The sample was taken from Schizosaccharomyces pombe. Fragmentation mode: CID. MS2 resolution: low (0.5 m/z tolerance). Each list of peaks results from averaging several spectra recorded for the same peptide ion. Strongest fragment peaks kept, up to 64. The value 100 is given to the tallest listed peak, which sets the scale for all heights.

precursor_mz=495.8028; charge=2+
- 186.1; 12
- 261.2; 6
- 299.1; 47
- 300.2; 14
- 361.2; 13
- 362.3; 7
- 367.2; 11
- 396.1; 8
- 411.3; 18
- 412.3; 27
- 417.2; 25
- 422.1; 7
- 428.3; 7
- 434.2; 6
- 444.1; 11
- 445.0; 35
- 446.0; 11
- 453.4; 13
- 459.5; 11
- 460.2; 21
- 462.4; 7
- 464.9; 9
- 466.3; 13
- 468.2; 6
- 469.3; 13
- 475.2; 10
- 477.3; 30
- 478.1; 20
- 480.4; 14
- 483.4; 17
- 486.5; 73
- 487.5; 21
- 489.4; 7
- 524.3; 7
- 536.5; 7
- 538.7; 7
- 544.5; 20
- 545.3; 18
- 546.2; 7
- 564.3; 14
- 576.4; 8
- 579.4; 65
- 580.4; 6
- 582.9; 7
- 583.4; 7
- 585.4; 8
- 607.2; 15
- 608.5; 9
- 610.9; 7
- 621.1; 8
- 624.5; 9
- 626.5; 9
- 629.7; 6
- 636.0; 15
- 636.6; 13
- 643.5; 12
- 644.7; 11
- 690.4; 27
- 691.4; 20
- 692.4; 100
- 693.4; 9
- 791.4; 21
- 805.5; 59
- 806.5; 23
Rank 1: NALIIVYGK
P(correct): 99%
Mods: none; Formula: C47H79N11O12; Explained intensity: 41%; Protein: Paired amphipathic helix protein pst3 (pst3, O74755); Residues: 603-611; Order taken from the database: N1-A2, Y7-K9
Annotation:
- 186.1; 12 = b2
- 261.2; 6 = unknown
- 299.1; 47 = b3
- 300.2; 14 = unknown
- 361.2; 13 = unknown
- 362.3; 7 = unknown
- 367.2; 11 = y3
- 396.1; 8 = unknown
- 411.3; 18 = unknown
- 412.3; 27 = b4
- 417.2; 25 = unknown
- 422.1; 7 = unknown
- 428.3; 7 = unknown
- 434.2; 6 = unknown
- 444.1; 11 = unknown
- 445.0; 35 = unknown
- 446.0; 11 = unknown
- 453.4; 13 = unknown
- 459.5; 11 = unknown
- 460.2; 21 = unknown
- 462.4; 7 = unknown
- 464.9; 9 = unknown
- 466.3; 13 = y4
- 468.2; 6 = unknown
- 469.3; 13 = unknown
- 475.2; 10 = unknown
- 477.3; 30 = unknown
- 478.1; 20 = unknown
- 480.4; 14 = unknown
- 483.4; 17 = unknown
- 486.5; 73 = precursor-H2O^2
- 487.5; 21 = unknown
- 489.4; 7 = unknown
- 524.3; 7 = unknown
- 536.5; 7 = unknown
- 538.7; 7 = unknown
- 544.5; 20 = unknown
- 545.3; 18 = unknown
- 546.2; 7 = unknown
- 564.3; 14 = unknown
- 576.4; 8 = unknown
- 579.4; 65 = y5
- 580.4; 6 = y5 M+1
- 582.9; 7 = unknown
- 583.4; 7 = unknown
- 585.4; 8 = unknown
- 607.2; 15 = unknown
- 608.5; 9 = unknown
- 610.9; 7 = unknown
- 621.1; 8 = unknown
- 624.5; 9 = b6
- 626.5; 9 = unknown
- 629.7; 6 = unknown
- 636.0; 15 = unknown
- 636.6; 13 = unknown
- 643.5; 12 = unknown
- 644.7; 11 = unknown
- 690.4; 27 = unknown
- 691.4; 20 = unknown
- 692.4; 100 = y6
- 693.4; 9 = y6 M+1
- 791.4; 21 = unknown
- 805.5; 59 = y7
- 806.5; 23 = y7 M+1